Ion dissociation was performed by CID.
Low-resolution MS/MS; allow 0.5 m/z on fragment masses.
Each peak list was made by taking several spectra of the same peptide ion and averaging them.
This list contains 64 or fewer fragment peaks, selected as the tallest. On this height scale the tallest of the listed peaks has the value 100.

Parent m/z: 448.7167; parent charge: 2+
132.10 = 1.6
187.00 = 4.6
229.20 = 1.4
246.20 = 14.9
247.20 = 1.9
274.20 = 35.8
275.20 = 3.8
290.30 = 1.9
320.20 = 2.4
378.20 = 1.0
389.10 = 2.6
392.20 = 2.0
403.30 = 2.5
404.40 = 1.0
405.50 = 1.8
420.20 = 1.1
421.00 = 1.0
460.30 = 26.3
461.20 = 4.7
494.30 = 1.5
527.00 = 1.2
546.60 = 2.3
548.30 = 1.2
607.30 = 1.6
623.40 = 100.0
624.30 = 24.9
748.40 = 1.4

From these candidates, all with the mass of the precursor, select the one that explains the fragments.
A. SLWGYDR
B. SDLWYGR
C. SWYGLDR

Option C, SWYGLDR. The counts of b and y ions that match are 3 for A, 1 for B and 8 for C.

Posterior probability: 0.99
Ions assigned: y3 (403.30), y4 (460.30), y5 (623.40), b2 (274.20), b4 (494.30), a2 (246.20), y4 M+1 (461.20), y5 M+1 (624.30)